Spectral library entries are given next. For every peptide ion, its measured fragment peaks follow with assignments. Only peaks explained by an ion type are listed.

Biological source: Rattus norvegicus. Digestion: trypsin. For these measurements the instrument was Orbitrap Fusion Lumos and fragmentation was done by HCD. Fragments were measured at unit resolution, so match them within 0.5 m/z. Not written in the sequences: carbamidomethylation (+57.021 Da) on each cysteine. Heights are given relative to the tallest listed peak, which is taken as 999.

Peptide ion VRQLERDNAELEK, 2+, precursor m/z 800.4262
129.0	867	y_1-H2O
147.1	547	y_1
239.1	969	b_2-NH3
256.1	445	b_2
276.2	439	y_2
371.2	312	y_3-H2O
389.2	364	y_3
589.1	439	y_5
606.2	990	b_10++
609.2	411	b_5-NH3 or y_10++
703.4	564	y_6
782.5	475	b_6
791.5	999	precursor-H2O++
897.4	365	b_7
1194.6	501	b_10-NH3
Conf.: very high, 99%

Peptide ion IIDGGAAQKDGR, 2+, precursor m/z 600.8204
199.2	999	a_2
227.2	227	b_2
232.1	514	y_2
342.1	67	b_3
347.2	98	y_3
399.2	27	b_4
430.3	187	y_9++
475.2	109	y_4
476.3	30	y_4 isotope
487.9	300	y_10++
527.1	29	b_6
544.3	171	y_11++
603.2	103	y_5
604.2	33	y_5 isotope
674.3	181	y_6
675.4	46	y_6 isotope
745.5	106	y_7
746.5	25	y_7 isotope
802.4	90	y_8
803.5	41	y_8 isotope
859.4	380	y_9
860.4	159	y_9 isotope
956.4	36	y_10-H2O
957.4	80	y_10-NH3
958.4	30	y_10-NH3 isotope
969.5	46	b_10
974.4	959	y_10
975.4	509	y_10 isotope
1087.5	94	y_11
1088.4	44	y_11 isotope
Conf.: very high, 99%